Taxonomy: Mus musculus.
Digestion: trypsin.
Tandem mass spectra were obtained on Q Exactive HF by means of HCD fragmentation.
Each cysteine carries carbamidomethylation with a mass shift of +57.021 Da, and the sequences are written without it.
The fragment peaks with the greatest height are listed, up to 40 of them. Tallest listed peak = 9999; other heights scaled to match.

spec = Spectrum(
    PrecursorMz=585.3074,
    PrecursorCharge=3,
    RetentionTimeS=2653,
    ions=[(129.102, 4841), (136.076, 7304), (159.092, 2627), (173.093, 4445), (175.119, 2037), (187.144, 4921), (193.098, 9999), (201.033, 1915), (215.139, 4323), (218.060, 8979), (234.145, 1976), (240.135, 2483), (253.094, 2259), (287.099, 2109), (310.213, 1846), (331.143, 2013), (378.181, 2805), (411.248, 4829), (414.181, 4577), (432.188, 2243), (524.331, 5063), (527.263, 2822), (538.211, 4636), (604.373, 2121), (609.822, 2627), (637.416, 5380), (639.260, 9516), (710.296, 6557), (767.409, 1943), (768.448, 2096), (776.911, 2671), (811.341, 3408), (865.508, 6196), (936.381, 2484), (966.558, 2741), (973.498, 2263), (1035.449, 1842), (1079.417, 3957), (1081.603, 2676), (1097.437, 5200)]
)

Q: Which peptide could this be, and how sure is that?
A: GYTTIHDTPMLLHVR (confidence 0.99)

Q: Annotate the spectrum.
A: a2 = 193.098, immonium Y = 136.076, y7 = 865.508, y5 = 637.416, y4 = 524.331, y3 = 411.248, y8 = 966.558, y9 = 1081.603, y10++ = 609.822, y6 = 768.448, y1 = 175.119, y13++ = 767.409
Further peaks fit a co-eluting peptide: GCITIIGGGDTATCCAK (3+), giving b2 = 218.060, b3 = 331.143, y3 = 378.181, b4 = 432.188, y4 = 538.211, y5 = 639.260, y6 = 710.296, y7 = 811.341, y11 = 1097.437